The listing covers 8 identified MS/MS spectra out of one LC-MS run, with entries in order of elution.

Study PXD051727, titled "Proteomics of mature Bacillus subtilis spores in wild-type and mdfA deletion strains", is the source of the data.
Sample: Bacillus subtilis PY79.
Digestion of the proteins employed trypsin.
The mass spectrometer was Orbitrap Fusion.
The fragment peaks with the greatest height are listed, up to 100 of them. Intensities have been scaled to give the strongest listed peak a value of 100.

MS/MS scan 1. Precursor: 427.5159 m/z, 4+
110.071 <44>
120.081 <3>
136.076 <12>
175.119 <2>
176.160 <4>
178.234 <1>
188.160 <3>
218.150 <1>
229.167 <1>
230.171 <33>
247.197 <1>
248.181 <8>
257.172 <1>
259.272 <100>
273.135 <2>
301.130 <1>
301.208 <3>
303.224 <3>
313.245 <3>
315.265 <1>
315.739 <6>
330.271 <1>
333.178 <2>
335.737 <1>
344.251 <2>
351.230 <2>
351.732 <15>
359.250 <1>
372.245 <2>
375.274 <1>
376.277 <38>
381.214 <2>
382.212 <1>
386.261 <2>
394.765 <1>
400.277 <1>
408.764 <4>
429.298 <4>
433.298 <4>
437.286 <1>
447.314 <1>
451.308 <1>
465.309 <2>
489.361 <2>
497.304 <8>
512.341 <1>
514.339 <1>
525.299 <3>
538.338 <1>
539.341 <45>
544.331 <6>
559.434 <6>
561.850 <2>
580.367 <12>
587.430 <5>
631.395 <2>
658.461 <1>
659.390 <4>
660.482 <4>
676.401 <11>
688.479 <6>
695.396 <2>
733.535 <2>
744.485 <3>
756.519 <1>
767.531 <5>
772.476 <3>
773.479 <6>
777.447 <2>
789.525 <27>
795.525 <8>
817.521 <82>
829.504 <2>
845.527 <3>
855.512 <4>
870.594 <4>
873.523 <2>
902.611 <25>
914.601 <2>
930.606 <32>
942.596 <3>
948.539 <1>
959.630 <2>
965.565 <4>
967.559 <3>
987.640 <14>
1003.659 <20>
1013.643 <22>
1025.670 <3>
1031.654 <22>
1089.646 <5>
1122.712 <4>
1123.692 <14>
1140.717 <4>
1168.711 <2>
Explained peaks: y1 at 376.277, y2 at 539.341, y3 at 676.401, y4 at 777.447, b1 at 587.430, b2 at 688.479, b3 at 817.521, b4 at 930.606, b5 at 1031.654, b6 at 1168.711, y1-NH3 at 359.250, b2-H2O²⁺ at 335.737, b5-H2O at 1013.643, a1 at 559.434, a2 at 660.482, a3 at 789.525, a4 at 902.611, a5 at 1003.659, a6 at 1140.717, internal HY-CO at 273.135, internal HY at 301.130, imm. H at 110.071, imm. Y at 136.076, tag ion at 230.171
First choice: (tmt)-K(tmt)TELTHYK(tmt)
Chance of being right: 99%
Calculated mass: 1706.0335 Da
Precursor error: +0.6 ppm
Bonds covered: 7 of 7
From protein: DNA topoisomerase 4 subunit A (parC, Q45066)
Residues: 618-625
Taxon: Bacillus subtilis

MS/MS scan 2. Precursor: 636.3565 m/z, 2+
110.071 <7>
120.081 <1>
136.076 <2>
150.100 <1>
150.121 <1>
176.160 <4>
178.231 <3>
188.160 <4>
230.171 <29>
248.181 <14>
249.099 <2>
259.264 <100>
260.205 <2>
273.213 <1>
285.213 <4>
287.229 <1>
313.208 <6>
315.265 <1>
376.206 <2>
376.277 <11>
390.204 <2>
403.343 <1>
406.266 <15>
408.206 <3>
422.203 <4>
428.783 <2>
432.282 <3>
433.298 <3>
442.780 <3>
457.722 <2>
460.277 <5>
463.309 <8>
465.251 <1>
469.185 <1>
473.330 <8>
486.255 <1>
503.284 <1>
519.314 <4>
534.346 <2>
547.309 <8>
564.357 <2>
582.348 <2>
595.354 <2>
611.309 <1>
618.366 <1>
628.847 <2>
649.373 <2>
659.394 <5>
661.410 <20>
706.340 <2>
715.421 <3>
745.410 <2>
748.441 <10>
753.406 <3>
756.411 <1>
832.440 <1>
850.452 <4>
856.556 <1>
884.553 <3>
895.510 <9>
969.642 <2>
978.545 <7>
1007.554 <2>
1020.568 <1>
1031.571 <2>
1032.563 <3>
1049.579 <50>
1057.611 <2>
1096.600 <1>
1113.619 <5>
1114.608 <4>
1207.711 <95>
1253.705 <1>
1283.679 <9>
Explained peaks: y1 at 376.277, y2 at 463.309, y3 at 564.357, y4 at 661.410, y5 at 748.441, y6 at 895.510, b3 at 611.309, b2-CH4SO at 460.277, b3-CH4SO at 547.309, b5-CH4SO at 745.410, b6-CH4SO at 832.440, imm. F at 120.081, tag ion at 230.171
First choice: (tmt)-M(ox)FSPTSK(tmt)
Chance of being right: 90%
Calculated mass: 1270.6997 Da
Precursor error: -1.0 ppm
Bonds covered: 6 of 6
From protein: Spore germination protein YndE (yndE, O31809)
Residues: 1-7
Taxon: Bacillus subtilis

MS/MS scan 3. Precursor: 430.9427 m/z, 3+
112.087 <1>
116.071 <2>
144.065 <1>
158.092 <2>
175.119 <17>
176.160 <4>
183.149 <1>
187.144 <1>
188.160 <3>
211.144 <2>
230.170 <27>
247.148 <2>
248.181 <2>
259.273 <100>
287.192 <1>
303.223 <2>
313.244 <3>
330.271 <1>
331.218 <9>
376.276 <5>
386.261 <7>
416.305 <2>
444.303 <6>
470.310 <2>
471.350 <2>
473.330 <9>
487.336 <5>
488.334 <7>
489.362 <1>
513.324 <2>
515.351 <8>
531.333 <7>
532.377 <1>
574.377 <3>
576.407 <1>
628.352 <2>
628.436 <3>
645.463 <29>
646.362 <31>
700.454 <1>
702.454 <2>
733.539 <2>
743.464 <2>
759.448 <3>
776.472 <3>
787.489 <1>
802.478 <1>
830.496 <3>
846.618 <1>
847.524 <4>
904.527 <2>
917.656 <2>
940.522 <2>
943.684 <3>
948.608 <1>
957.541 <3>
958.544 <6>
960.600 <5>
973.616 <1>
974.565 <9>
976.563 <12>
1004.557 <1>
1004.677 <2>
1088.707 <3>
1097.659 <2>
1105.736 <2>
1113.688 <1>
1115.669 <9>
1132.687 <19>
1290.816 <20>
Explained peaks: y1 at 175.119, y2 at 532.377, y3 at 645.463, y5 at 847.524, y6 at 960.600, b1 at 331.218, b2 at 444.303, b3 at 531.333, b4 at 646.362, b5 at 759.448, y1-NH3 at 158.092, y2-NH3 at 515.351, y3-NH3 at 628.436, y4-NH3 at 743.464, y5-NH3 at 830.496, b3-H2O at 513.324, b4-H2O at 628.352, a1 at 303.223, a2 at 416.305, parent at 1290.816, imm. R-NH3 at 112.087, tag ion at 230.170
First choice: (tmt)-TLSDIK(tmt)R
Chance of being right: 99%
Calculated mass: 1289.8073 Da
Precursor error: -0.8 ppm
Bonds covered: 6 of 6
From protein: Protein Veg (veg, P37466)
Residues: 4-10
Taxon: Bacillus subtilis

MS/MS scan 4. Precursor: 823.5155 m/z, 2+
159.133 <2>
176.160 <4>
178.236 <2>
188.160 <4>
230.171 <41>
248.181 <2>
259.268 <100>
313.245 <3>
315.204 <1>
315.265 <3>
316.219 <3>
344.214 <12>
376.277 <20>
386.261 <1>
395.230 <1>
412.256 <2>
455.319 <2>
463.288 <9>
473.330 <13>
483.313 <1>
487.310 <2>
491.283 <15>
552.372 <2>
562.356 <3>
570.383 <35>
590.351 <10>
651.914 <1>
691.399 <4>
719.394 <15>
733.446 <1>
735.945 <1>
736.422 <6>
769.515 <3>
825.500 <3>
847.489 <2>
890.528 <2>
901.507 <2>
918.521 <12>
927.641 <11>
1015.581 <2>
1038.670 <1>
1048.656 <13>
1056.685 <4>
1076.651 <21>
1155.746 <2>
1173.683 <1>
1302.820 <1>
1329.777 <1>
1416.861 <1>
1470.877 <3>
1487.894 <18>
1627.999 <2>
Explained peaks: y1 at 376.277, y2 at 473.330, y3 at 570.383, y4 at 927.641, y5 at 1056.685, y6 at 1155.746, y7 at 1302.820, y7²⁺ at 651.914, b1 at 344.214, b2 at 491.283, b3 at 590.351, b4 at 719.394, b5 at 1076.651, y2-H2O at 455.319, y3-H2O at 552.372, y5-H2O at 1038.670, a1 at 316.219, a2 at 463.288, a3 at 562.356, a4 at 691.399, a5 at 1048.656, internal EK(tmt) at 487.310, internal FVEK(tmt) at 733.446, tag ion at 230.171
First choice: (tmt)-NFVEK(tmt)PPK(tmt)
Chance of being right: 99%
Calculated mass: 1645.0172 Da
Precursor error: -0.4 ppm
Bonds covered: 7 of 7
From protein: UTP--glucose-1-phosphate uridylyltransferase (gtaB, Q05852)
Residues: 187-194
Taxon: Bacillus subtilis

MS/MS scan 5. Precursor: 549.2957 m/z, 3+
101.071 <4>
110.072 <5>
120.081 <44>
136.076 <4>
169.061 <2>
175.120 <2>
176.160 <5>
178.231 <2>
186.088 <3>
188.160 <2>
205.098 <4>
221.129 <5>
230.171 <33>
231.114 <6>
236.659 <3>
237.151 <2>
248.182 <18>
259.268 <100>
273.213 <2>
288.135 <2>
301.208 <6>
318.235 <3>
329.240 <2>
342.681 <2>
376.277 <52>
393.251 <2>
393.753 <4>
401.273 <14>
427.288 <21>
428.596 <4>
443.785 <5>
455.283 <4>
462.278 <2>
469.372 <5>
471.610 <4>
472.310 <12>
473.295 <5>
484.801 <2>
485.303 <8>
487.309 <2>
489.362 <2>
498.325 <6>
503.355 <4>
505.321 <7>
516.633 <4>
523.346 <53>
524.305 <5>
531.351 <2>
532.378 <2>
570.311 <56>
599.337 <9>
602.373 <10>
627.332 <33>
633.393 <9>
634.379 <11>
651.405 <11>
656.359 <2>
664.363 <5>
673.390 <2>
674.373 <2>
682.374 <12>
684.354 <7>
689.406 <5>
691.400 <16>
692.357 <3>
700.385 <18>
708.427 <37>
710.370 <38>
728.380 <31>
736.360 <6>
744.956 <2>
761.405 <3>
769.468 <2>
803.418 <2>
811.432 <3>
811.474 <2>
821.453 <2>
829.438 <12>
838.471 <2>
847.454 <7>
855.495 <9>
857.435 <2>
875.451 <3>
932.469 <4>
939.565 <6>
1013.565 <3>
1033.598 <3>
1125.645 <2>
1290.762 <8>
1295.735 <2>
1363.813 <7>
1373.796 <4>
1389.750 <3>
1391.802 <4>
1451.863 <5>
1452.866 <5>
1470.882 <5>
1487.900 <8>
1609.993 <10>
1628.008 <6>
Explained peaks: y1 at 376.277, y2 at 523.346, y3 at 651.405, y4 at 708.427, y5 at 855.495, y7 at 1013.565, b1 at 301.208, y3-H2O at 633.393, y3-NH3 at 634.379, y4-NH3 at 691.400, y5-NH3 at 838.471, b3-CH4SO at 455.283, a1 at 273.213, imm. Q at 101.071, imm. F at 120.081, tag ion at 230.171
First choice: (tmt)-AM(ox)ANGTFGQFK(tmt)
Chance of being right: 99%
Calculated mass: 1644.8700 Da
Precursor error: -2.8 ppm
Bonds covered: 7 of 10
From protein: Probable NADH-dependent butanol dehydrogenase 1 (yugJ, O05239)
Residues: 362-372
Taxon: Bacillus subtilis

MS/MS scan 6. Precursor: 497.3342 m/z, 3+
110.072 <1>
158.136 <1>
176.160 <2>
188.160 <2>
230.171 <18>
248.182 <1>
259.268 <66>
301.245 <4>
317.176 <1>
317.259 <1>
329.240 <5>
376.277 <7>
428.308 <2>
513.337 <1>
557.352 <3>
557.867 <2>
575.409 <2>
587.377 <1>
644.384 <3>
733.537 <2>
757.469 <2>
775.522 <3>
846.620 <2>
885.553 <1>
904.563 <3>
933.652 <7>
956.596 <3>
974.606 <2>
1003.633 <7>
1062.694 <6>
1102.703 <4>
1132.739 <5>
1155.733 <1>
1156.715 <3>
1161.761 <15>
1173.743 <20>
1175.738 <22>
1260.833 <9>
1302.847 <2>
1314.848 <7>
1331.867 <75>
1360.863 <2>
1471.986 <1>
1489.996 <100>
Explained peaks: y1 at 376.277, y2 at 733.537, y3 at 846.620, y4 at 933.652, y5 at 1062.694, y6 at 1161.761, b1 at 329.240, b2 at 428.308, b3 at 557.352, b4 at 644.384, b5 at 757.469, b6²⁺ at 557.867, a1 at 301.245, parent at 1489.996, tag ion at 230.171
First choice: (tmt)-VVESLK(tmt)K(tmt)
Chance of being right: 90%
Calculated mass: 1488.9848 Da
Precursor error: -2.7 ppm
Bonds covered: 6 of 6
From protein: Glutamate-1-semialdehyde 2,1-aminomutase (hemL, P30949)
Residues: 74-80
Taxon: Bacillus subtilis

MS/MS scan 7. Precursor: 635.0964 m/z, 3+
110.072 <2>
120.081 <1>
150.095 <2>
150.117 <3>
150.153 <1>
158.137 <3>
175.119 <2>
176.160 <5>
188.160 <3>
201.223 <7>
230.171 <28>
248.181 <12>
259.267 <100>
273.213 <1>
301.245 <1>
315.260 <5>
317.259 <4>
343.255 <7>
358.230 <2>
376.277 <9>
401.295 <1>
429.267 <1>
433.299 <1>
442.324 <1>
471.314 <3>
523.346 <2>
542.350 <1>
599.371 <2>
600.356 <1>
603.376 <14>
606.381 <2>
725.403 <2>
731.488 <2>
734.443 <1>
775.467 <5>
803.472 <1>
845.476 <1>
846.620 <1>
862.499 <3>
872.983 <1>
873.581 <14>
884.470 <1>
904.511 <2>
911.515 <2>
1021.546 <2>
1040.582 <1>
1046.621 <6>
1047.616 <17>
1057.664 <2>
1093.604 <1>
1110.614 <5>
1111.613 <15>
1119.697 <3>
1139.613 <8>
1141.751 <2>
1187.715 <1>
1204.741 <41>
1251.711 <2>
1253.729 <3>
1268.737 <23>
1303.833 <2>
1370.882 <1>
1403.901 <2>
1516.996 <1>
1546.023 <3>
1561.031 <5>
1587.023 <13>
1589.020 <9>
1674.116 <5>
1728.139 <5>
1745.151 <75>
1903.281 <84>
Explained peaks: y1 at 376.277, y3 at 846.620, y6²⁺ at 731.488, y7 at 1561.031, b1 at 343.255, b2 at 442.324, b5 at 1057.664, a1 at 315.260, parent at 1903.281, tag ion at 230.171
First choice: (tmt)-IVK(tmt)EEIK(tmt)K(tmt)
Chance of being right: 90%
Calculated mass: 1902.2689 Da
Precursor error: -0.8 ppm
Bonds covered: 4 of 7
From protein: Inosose isomerase (iolI, P42419)
Residues: 112-119
Taxon: Bacillus subtilis

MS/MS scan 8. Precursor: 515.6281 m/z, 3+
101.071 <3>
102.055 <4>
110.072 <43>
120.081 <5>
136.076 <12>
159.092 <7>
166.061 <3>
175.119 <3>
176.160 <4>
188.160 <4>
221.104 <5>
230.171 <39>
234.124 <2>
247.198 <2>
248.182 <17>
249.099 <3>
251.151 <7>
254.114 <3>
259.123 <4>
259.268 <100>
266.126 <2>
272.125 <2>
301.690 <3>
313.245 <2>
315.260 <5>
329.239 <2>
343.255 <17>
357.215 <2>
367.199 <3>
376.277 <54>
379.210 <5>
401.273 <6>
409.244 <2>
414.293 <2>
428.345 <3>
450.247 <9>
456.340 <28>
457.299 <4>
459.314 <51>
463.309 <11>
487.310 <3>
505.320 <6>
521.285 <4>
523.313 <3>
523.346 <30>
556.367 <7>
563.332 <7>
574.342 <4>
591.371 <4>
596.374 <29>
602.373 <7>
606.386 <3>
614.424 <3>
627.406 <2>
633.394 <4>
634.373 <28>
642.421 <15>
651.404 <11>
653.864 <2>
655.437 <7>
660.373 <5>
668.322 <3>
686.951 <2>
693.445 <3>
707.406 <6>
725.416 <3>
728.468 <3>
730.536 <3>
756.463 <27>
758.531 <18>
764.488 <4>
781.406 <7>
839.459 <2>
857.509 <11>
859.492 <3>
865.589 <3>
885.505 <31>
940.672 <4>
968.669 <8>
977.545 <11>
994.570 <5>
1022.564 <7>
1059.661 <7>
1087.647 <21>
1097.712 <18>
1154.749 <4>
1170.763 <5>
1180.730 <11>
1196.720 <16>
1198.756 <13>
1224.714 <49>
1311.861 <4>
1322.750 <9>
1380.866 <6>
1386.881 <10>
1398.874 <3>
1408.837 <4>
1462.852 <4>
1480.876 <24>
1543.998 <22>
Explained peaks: y1 at 376.277, y2 at 523.313, y3 at 660.373, b1 at 343.255, b2 at 456.340, b3 at 642.421, b4 at 756.463, b5 at 885.505, b6 at 1022.564, y2-CH4SO at 459.314, y3-CH4SO at 596.374, y4-CH4SO at 725.416, y5-CH4SO at 839.459, a1 at 315.260, a2 at 428.345, a3 at 614.424, a4 at 728.468, a5 at 857.509, a6 at 994.570, imm. E at 102.055, imm. H at 110.072, imm. W at 159.092, tag ion at 230.171
First choice: (tmt)-LIWNEHM(ox)K(tmt)
Chance of being right: 99%
Calculated mass: 1543.8587 Da
Precursor error: +2.5 ppm
Bonds covered: 7 of 7
From protein: ABC transporter permease (ydbK, A0A0C3KLT5)
Residues: 4-11
Taxon: Bacillus subtilis